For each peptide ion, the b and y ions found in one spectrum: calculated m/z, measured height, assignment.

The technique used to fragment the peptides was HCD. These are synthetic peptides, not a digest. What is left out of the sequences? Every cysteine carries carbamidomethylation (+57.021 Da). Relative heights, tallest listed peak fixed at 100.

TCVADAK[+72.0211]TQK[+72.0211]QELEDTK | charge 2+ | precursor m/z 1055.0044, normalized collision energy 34
147.113 21 y1+
248.160 62 y2+
363.187 39 y3+
492.230 43 y4+
605.314 38 y5+
734.357 50 y6+
862.415 44 y7+
873.914 27 b14++
919.419 44 b8+
1062.531 44 y8+
1190.590 29 y9+
1247.594 29 b10+
1291.638 100 y10+
1491.754 50 y11+
1562.791 31 y12+
1677.818 33 y13+
1748.855 26 y14+

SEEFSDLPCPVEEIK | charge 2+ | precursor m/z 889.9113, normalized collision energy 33
147.113 9 y1+
217.082 57 b2+
260.197 7 y2+
346.124 41 b3+
389.239 5 y3+
486.247 3 y8++
493.193 5 b4+
518.282 17 y4+
580.225 2 b5+
617.350 2 y5+
695.252 4 b6+
714.403 48 y6+
808.336 2 b7+
874.434 8 y7+
971.487 100 y8+
1084.571 18 y9+
1199.598 11 y10+
1286.630 21 y11+
1433.698 8 y12+
1562.741 2 y13+

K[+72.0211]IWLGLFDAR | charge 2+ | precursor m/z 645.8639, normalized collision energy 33
175.119 7 y1+
246.156 42 y2+
314.207 26 b2+
361.183 4 y3+
500.287 18 b3+
508.251 6 y4+
613.371 3 b4+
621.336 5 y5+
678.357 50 y6+
791.441 36 y7+
977.520 100 y8+
1090.604 11 y9+

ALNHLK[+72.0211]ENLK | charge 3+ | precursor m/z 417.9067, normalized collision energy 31
147.113 36 y1+
185.128 25 b2+
260.197 9 y2+
299.171 1 b3+
374.240 9 y3+
408.745 3 y6++
436.230 3 b4+
477.274 51 y7++
496.762 1 b8++
503.282 18 y4+
534.296 100 y8++
549.314 2 b5+
553.304 1 b9++
590.838 49 y9++
703.398 23 y5+
749.430 2 b6+
816.483 38 y6+
878.473 1 b7+
953.541 9 y7+
992.516 1 b8+

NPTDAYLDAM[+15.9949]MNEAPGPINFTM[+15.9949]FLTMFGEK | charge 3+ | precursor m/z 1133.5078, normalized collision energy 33
147.113 76 y1+
212.103 87 b2+
333.177 90 y3+
480.245 100 y4+
499.215 58 b5+
611.286 44 y5+
662.278 44 b6+
712.333 48 y6+
890.389 32 b8+
972.486 45 y8+
1220.569 43 y10+

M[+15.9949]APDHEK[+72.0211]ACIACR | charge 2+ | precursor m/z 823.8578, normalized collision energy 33
175.119 100 y1+
219.080 28 b2+
666.295 86 y10++
697.261 22 b6+
1331.583 30 y10+

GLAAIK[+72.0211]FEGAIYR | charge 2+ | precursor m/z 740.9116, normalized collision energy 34
171.113 37 b2+
175.119 65 y1+
242.150 72 b3+
313.187 65 b4+
338.182 14 y2+
428.222 11 y7++
579.325 34 y5+
708.367 29 y6+
855.436 84 y7+
1055.552 100 y8+
1168.636 44 y9+
1239.673 23 y10+
1310.710 43 y11+

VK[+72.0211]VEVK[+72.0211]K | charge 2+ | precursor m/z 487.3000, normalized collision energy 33
147.113 17 y1+
300.192 58 b2+
347.229 46 y2+
399.260 7 b3+
437.766 15 y6++
446.297 26 y3+
528.303 17 b4+
575.340 38 y4+
627.371 2 b5+
674.408 100 y5+
874.524 36 y6+